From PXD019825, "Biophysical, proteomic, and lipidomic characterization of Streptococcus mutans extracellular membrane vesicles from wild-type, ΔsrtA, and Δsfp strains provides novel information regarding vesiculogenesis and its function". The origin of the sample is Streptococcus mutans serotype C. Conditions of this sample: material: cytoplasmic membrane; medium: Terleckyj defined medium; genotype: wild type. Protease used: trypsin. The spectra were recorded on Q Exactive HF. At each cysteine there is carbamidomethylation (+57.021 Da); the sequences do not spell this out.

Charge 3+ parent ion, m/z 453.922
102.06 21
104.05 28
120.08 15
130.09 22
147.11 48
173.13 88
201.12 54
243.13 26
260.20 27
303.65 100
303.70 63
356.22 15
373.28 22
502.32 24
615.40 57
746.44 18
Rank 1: SLVGQEMLELIK (confidence 99%)
Molecular formula: C60H106N14O19S
Backbone bonds with an ion: 7 of 11
From protein: Zinc-dependent MarR family transcriptional regulator (IGS65_008670, A0AAX1K2R6)
Protein positions: 74-85
Order taken from the database: S1-L2, V3-E6
Annotation: 102.06 = Imm-E | 104.05 = Imm-M | 130.09 = y1-NH3 | 147.11 = y1 | 173.13 = a2 | 201.12 = b2 | 243.13 = internal LE | 260.20 = y2 | 356.22 = internal LEL | 373.28 = y3 | 502.32 = y4 | 615.40 = y5 | 746.44 = y6